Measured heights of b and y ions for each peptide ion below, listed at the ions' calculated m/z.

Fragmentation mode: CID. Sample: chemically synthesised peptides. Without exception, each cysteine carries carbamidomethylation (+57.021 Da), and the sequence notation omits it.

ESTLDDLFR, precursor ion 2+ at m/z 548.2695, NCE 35
175.12	80	y1
217.08	20	b2
322.19	999	y2
431.21	70	b4
435.27	80	y3
440.23	80	y7^2
483.75	20	y8^2
665.33	220	y5
778.41	30	y6
879.46	20	y7

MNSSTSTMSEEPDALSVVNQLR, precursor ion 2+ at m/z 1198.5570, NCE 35
416.26	20	y3
530.30	160	y4
629.37	200	y5
709.28	10	b7
728.44	110	y6
815.47	450	y7
840.32	30	b8
927.35	20	b9
928.56	170	y8
938.46	20	y17^2
988.98	20	y18^2
999.59	220	y9
1032.50	30	y19^2
1056.40	50	b10
1076.02	30	y20^2
1114.62	60	y10
1133.04	80	y21^2
1185.44	100	b11
1211.67	999	y11
1340.72	420	y12
1397.52	40	b13
1468.56	40	b14
1469.76	150	y13
1556.79	380	y14
1581.64	80	b15
1668.67	20	b16
1687.83	80	y15
1767.74	40	b17
1788.88	60	y16
1866.81	40	b18
1875.91	40	y17

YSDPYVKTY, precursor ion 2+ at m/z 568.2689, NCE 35
182.08	70	y1
251.10	170	b2
283.13	120	y2
337.18	10	y5^2
366.13	360	b3
385.71	90	y6^2
411.22	360	y3
443.22	310	y7^2
463.18	30	b4
477.73	60	b8^2
510.29	90	y4
626.25	60	b5
673.36	80	y5
725.31	370	b6
770.41	999	y6
853.41	100	b7
885.44	460	y7
954.46	180	b8
972.47	90	y8

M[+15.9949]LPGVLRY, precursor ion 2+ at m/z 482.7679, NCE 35
182.08	70	y1
261.13	260	b2
338.18	30	y2
352.71	140	y6^2
358.18	10	b3
392.23	90	b7^2
451.27	130	y3
514.27	40	b5
607.36	20	y5
627.35	20	b6
704.41	999	y6
783.45	100	b7

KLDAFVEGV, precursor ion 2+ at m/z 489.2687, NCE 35
175.11	300	y2
242.19	30	b2
304.15	300	y3
337.70	10	b6^2
357.21	80	b3
402.22	40	b7^2
403.22	460	y4
428.25	260	b4
430.73	240	b8^2
550.29	230	y5
575.32	579	b5
621.32	50	y6
674.39	919	b6
736.35	50	y7
803.43	999	b7
860.45	400	b8